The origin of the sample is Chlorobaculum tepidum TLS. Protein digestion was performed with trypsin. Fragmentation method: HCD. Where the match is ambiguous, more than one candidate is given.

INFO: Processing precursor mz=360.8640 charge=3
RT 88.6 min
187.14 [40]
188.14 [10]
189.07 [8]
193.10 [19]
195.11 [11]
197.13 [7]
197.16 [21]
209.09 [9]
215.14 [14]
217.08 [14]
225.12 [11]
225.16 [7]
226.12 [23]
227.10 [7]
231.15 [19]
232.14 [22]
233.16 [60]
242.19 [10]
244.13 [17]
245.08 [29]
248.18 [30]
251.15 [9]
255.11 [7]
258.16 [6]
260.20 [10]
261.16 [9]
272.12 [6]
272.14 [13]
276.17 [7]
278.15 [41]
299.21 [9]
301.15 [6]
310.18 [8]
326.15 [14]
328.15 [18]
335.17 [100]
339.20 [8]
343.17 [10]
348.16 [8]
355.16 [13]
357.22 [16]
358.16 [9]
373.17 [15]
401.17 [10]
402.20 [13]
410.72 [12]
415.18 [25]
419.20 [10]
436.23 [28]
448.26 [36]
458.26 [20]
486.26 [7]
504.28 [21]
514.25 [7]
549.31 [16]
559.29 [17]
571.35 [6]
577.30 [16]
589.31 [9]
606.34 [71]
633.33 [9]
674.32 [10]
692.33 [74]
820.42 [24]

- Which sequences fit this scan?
  FLKDELGMK
Posterior probability: 99%

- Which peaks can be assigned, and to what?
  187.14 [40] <?>
188.14 [10] <?>
189.07 [8] <int. GM>
193.10 [19] <?>
195.11 [11] <?>
197.13 [7] <?>
197.16 [21] <?>
209.09 [9] <?>
215.14 [14] <?>
217.08 [14] <int. DE-CO>
225.12 [11] <?>
225.16 [7] <?>
226.12 [23] <?>
227.10 [7] <?>
231.15 [19] <?>
232.14 [22] <?>
233.16 [60] <a(2)>
242.19 [10] <int. LK>
244.13 [17] <b(4)-NH3²⁺>
245.08 [29] <int. DE>
248.18 [30] <?>
251.15 [9] <?>
255.11 [7] <?>
258.16 [6] <?>
260.20 [10] <?>
261.16 [9] <b(2)>
272.12 [6] <?>
272.14 [13] <?>
276.17 [7] <?>
278.15 [41] <y(2)>
299.21 [9] <?>
301.15 [6] <?>
310.18 [8] <?>
326.15 [14] <?>
328.15 [18] <?>
335.17 [100] <y(3)>
339.20 [8] <?>
343.17 [10] <?>
348.16 [8] <?>
355.16 [13] <int. KDE-H2O>
357.22 [16] <int. LKD>
358.16 [9] <int. DEL>
373.17 [15] <int. KDE>
401.17 [10] <?>
402.20 [13] <y(7)-NH3²⁺>
410.72 [12] <y(7)²⁺>
415.18 [25] <int. DELG>
419.20 [10] <?>
436.23 [28] <?>
448.26 [36] <y(4)>
458.26 [20] <?>
486.26 [7] <int. LKDE>
504.28 [21] <b(4)>
514.25 [7] <?>
549.31 [16] <?>
559.29 [17] <y(5)-H2O>
571.35 [6] <?>
577.30 [16] <y(5)>
589.31 [9] <?>
606.34 [71] <?>
633.33 [9] <b(5)>
674.32 [10] <y(6)-H2O>
692.33 [74] <y(6)>
820.42 [24] <y(7)>

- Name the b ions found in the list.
  b2, b4 and b5.

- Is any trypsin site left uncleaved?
  Yes; the enzyme missed 1, after K3.

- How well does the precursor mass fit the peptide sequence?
  +1.5 ppm, based on a calculated m/z of 360.8634.

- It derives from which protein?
  Light-independent protochlorophyllide reductase subunit B (bchB, Q9F715), residues 316 to 324.